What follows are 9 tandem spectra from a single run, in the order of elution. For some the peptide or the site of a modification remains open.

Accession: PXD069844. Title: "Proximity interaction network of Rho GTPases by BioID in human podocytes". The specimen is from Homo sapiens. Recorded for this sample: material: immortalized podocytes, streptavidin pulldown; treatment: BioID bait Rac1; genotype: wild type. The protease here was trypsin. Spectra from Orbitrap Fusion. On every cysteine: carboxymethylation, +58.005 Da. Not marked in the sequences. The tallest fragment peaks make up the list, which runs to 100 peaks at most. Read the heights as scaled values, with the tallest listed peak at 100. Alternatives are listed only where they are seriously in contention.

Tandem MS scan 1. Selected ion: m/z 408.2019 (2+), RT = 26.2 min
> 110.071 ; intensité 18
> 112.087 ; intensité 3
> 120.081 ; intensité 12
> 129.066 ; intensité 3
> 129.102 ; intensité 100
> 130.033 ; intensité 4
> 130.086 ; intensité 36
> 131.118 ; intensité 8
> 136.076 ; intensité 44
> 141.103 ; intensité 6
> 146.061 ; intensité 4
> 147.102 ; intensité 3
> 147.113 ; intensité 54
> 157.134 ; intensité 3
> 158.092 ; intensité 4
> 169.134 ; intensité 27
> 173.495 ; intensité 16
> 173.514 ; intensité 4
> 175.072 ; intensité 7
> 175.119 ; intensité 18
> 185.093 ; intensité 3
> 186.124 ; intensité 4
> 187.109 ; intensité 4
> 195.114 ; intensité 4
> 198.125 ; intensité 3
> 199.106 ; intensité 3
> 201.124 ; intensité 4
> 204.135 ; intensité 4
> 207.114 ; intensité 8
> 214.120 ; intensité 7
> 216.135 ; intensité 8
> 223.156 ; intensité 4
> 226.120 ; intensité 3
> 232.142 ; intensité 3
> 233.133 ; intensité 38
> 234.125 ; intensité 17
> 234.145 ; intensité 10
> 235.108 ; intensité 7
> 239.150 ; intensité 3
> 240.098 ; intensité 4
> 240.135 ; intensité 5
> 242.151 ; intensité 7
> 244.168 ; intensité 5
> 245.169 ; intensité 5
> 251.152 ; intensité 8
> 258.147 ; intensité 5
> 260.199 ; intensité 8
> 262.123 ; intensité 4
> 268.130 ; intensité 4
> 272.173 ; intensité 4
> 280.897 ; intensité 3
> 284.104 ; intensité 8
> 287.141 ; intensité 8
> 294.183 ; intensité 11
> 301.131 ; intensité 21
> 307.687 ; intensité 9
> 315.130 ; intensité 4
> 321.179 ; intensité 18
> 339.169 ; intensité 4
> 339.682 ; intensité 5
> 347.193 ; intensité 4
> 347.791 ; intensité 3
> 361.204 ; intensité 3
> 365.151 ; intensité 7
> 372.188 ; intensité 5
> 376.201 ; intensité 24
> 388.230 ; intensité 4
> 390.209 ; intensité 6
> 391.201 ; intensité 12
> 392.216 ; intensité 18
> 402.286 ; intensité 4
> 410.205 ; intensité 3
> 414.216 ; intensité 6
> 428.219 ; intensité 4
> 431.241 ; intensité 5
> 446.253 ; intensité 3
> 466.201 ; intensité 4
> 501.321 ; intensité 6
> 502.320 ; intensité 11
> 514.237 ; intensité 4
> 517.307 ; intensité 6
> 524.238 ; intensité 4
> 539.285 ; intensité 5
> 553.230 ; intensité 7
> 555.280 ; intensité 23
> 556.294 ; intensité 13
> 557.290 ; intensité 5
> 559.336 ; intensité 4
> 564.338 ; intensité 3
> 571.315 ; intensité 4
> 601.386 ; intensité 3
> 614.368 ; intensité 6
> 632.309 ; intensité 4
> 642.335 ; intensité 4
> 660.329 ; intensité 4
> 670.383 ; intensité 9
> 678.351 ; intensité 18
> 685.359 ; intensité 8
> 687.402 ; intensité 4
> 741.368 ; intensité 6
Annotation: y1-H2O at 129.10, y1-NH3 at 130.09, immonium Y at 136.08, y1 at 147.11, y2-H2O at 216.14, a2 at 233.13, y2 at 234.15, y3 at 321.18, y4 at 392.22, y5 at 555.28
Candidates:
  M[Oxidation]IYASSK 85%
Elemental formula: C35H58N8O12S | Calculated monoisotopic mass: 814.3895 Da | Measured neutral mass: 814.389 Da

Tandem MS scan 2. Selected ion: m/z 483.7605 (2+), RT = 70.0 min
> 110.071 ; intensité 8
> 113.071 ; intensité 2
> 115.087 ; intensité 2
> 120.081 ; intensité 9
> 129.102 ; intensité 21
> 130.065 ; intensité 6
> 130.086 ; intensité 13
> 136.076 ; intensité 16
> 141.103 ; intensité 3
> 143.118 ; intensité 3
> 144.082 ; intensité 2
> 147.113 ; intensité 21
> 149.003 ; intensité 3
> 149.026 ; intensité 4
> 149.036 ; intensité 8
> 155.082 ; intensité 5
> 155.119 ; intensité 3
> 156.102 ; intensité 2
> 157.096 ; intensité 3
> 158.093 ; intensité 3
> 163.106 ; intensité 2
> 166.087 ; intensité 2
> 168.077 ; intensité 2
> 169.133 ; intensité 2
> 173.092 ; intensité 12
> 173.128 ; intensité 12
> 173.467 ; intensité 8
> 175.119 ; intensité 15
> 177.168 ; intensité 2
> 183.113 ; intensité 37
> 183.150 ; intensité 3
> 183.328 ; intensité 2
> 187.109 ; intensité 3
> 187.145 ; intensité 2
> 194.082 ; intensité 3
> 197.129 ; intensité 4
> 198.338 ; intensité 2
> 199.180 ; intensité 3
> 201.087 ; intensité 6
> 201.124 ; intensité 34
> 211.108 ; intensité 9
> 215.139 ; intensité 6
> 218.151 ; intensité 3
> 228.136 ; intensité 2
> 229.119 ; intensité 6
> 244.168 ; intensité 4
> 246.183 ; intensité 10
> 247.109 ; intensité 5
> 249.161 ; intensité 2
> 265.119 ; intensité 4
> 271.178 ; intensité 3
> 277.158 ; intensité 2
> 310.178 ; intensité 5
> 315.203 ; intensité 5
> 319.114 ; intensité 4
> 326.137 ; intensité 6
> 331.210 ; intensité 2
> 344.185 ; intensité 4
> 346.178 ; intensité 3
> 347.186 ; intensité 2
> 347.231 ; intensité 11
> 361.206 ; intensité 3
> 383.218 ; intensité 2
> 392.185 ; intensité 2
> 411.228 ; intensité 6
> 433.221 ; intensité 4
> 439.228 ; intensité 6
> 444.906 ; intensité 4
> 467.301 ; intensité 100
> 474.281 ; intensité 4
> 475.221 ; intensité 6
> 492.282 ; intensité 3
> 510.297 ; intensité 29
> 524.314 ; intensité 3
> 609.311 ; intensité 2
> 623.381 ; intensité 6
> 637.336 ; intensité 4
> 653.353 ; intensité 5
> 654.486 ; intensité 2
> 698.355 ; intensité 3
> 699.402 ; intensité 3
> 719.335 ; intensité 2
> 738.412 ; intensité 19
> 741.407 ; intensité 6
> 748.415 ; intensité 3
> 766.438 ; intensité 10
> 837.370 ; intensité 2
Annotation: y1-H2O at 129.10, y1-NH3 at 130.09, immonium Y at 136.08, y1 at 147.11, a2 at 201.12, b2-H2O at 211.11, b2 at 229.12, y2 at 246.18, b3-H2O at 326.14, y3 at 347.23, int. DIY at 392.19, b4-H2O at 439.23, y4-H2O at 492.28, y4 at 510.30, y5 at 623.38, y6 at 738.41
Candidates:
  EVDIYTVK 95%
Elemental formula: C44H71N9O15 | Calculated monoisotopic mass: 965.5070 Da | Measured neutral mass: 965.506 Da

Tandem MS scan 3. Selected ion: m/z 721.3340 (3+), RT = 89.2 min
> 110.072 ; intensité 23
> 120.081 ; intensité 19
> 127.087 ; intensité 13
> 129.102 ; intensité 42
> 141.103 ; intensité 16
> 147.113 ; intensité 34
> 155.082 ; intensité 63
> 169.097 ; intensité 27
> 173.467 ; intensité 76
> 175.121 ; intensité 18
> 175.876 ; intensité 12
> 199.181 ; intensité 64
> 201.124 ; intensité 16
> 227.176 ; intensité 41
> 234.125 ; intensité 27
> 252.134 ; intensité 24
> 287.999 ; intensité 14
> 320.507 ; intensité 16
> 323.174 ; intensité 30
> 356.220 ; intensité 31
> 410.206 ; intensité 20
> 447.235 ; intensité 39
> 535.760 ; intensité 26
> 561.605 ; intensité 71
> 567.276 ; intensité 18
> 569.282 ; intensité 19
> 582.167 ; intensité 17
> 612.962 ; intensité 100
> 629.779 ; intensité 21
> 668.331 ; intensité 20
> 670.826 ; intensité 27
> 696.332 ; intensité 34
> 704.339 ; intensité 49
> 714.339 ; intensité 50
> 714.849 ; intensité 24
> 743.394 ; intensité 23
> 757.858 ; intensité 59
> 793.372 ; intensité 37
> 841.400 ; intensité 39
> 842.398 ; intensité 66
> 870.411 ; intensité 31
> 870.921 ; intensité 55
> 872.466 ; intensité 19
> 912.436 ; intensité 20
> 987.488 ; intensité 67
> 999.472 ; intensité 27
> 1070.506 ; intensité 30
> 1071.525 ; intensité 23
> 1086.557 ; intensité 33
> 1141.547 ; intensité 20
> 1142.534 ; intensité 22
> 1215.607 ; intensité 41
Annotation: immonium H at 110.07, y1-H2O at 129.10, y1 at 147.11, int. PGP at 252.13, int. PGPA at 323.17, int. PGPAS at 410.21, y3 at 447.24, y10++ at 535.76, y20+++ at 612.96, y14++ at 670.83, y6 at 704.34, y15++ at 714.34, y16++ at 757.86, y17++ at 793.37, y7 at 841.40, y19++ at 870.41, y19++ 13C at 870.92, y8 at 912.44, y9 at 999.47, y10 at 1070.51, y11 at 1141.55
Candidates:
  [Gln->pyro-Glu]-QDVPGPASSGAAAASAHAADWNK 99%
Elemental formula: C92H136N28O33 | Calculated monoisotopic mass: 2160.9825 Da | Measured neutral mass: 2160.980 Da

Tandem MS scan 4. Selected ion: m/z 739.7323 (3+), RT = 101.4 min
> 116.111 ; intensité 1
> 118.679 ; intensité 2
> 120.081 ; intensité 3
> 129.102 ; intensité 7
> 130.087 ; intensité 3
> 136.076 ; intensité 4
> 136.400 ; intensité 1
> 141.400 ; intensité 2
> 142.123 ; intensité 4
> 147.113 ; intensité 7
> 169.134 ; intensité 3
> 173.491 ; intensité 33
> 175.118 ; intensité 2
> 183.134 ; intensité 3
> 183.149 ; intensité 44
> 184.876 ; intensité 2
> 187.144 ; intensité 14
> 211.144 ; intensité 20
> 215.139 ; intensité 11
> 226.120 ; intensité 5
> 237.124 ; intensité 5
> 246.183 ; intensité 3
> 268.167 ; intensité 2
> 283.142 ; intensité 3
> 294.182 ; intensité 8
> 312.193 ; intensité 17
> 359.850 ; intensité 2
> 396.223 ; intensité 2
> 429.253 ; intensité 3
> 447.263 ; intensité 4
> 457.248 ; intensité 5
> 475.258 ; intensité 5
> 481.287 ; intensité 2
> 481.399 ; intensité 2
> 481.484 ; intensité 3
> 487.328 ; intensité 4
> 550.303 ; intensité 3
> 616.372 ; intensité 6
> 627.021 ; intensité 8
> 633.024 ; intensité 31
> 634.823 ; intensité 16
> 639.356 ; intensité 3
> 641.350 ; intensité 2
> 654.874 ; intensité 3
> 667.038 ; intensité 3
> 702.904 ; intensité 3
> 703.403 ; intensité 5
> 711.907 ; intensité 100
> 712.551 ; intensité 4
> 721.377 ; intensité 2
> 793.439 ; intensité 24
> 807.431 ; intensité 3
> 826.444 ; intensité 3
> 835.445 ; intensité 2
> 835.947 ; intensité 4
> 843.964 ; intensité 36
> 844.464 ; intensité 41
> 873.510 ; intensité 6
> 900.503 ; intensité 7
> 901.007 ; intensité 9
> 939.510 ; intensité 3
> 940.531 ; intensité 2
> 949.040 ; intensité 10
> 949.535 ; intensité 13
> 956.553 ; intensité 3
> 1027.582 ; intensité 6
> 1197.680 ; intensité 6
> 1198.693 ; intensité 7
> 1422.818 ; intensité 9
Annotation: -
Candidates: not identified
Measured neutral mass: 2216.175 Da

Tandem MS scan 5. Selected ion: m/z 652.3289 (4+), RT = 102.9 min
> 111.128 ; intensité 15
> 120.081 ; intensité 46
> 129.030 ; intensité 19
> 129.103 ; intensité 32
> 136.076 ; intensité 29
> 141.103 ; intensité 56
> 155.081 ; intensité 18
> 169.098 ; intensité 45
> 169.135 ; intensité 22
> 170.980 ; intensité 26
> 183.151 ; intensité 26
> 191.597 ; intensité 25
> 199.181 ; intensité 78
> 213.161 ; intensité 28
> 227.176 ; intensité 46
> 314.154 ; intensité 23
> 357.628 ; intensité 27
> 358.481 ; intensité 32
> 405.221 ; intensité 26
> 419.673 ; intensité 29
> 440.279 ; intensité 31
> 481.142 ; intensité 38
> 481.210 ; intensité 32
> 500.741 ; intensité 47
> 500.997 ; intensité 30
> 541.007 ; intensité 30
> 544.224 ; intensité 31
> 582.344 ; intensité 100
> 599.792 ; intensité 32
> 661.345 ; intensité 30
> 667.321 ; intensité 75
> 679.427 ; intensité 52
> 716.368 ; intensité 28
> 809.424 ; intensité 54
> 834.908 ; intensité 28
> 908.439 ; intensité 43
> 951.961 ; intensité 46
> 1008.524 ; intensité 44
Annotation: -
Candidates: no peptide assigned
Measured neutral mass: 2605.286 Da

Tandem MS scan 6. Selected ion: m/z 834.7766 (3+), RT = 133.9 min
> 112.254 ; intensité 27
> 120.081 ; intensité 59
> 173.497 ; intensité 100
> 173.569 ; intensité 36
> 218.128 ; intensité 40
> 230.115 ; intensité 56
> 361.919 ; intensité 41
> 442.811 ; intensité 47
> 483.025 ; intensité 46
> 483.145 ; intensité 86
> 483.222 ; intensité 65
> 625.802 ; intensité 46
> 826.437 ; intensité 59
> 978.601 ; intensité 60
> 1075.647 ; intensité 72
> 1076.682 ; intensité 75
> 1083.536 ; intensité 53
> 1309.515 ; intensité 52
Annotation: -
Candidates: no reliable match
Measured neutral mass: 2501.308 Da

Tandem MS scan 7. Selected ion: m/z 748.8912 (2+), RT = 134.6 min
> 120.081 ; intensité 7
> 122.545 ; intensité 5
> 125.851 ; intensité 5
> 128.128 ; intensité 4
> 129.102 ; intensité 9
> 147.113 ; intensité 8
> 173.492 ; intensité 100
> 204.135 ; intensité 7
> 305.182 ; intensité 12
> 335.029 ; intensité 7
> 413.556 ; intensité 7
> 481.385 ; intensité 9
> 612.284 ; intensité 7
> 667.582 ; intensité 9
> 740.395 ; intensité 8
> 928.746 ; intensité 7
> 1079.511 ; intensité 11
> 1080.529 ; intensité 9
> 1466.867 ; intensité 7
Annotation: -
Candidates: none found
Measured neutral mass: 1495.768 Da

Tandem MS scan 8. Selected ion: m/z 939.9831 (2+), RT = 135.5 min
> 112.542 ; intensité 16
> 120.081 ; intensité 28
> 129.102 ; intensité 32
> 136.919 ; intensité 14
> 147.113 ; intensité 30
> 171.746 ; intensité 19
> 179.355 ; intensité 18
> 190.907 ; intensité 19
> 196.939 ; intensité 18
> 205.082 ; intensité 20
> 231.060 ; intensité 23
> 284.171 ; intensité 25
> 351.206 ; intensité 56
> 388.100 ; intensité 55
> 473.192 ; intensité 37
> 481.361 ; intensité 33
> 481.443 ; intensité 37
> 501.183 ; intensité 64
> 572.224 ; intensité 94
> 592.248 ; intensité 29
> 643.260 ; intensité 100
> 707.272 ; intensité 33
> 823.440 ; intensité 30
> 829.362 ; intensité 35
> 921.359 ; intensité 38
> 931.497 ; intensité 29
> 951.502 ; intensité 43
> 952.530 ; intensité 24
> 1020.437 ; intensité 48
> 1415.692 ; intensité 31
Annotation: -
Candidates: no peptide assigned
Measured neutral mass: 1877.952 Da

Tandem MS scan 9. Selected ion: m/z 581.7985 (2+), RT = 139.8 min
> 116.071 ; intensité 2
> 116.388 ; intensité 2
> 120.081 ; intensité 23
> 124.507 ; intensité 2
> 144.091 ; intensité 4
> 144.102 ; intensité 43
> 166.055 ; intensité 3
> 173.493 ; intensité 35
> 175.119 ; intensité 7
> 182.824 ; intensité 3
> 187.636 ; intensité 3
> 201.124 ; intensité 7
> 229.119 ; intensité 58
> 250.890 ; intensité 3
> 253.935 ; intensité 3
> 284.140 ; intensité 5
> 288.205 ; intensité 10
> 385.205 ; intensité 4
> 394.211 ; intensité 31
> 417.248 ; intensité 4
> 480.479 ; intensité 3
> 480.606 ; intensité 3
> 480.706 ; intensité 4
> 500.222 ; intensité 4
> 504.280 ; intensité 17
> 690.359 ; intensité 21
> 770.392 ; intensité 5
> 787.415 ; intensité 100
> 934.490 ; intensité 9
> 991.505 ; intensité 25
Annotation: -
Candidates: unidentified
Measured neutral mass: 1161.582 Da